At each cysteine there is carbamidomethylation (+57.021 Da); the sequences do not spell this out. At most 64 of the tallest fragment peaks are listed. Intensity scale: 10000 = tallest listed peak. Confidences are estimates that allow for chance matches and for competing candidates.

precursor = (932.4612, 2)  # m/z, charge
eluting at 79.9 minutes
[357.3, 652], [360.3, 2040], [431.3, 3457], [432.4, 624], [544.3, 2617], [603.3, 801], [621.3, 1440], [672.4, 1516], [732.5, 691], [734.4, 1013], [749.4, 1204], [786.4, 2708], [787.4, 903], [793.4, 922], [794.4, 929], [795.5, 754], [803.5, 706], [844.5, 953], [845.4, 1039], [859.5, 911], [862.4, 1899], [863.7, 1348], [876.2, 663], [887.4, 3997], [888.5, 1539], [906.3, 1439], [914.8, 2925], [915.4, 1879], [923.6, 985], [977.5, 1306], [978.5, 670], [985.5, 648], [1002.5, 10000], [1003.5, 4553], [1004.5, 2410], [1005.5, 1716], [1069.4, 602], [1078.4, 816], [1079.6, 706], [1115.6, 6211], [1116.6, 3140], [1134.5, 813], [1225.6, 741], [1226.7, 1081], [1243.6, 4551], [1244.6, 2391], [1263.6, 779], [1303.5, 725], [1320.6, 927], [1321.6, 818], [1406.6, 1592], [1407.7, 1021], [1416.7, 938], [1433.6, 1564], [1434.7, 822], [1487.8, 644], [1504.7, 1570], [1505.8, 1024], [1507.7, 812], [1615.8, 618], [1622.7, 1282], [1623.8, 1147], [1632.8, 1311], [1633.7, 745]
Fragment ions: y(3) +QGR (360.3); y(4) +A (431.3); y(5) +L (544.3); y(6) +Q (672.4); y(7) +N (786.4); y(8) +T (887.4); y(9) +D (1002.5); y(10) +L (1115.6); y(11) +Q (1243.6); y(12) +Y (1406.6); y(13) +T (1507.7); y(14) +D (1622.7); y(15)++ +Q (876.2); b(3) +LQD (357.3); b(5) +TY (621.3); b(6) +Q (749.4); b(7) +L (862.4); b(8) +D (977.5); b(9) +T (1078.4); b(11) +NQ (1320.6); b(12) +L (1433.6); b(13) +A (1504.7); b(14) +Q (1632.8); y(9)-NH3 (985.5); y(11)-H2O (1225.6); y(11)-NH3 (1226.7); b(5)-H2O (603.3); b(6)-NH3 (732.5); b(7)-H2O (844.5); b(7)-NH3 (845.4); b(11)-NH3 (1303.5); b(12)-NH3 (1416.7); b(13)-NH3 (1487.8); b(14)-NH3 (1615.8); p-H2O++ (923.6); y(4) 13C (432.4); y(7) 13C (787.4); y(8) 13C (888.5); b(8) 13C (978.5); y(9) 13C (1003.5); b(9) 13C (1079.6); y(10) 13C (1116.6); y(11) 13C (1244.6); b(11) 13C (1321.6); y(12) 13C (1407.7); b(12) 13C (1434.7); b(13) 13C (1505.8); y(14) 13C (1623.8); b(14) 13C (1633.7)
ID: LQDTYQLDTNQLAQGR
Confidence: high
Other candidates: nothing close
Modified residues: none; Elemental formula: C78H126N24O29; Monoisotopic mass: 1862.9123 Da; Precursor mass error: -2.4 ppm; Cleavages seen: 14 of 15

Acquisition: The sample comes from Magallana gigas. Experimental condition: material: gill mitochondria; extract: phosphoprotein-enriched mitochondrial proteins. Cleavage enzyme: trypsin. The fragments were produced by CID. Fragments were measured at unit resolution, so match them within 0.5 m/z.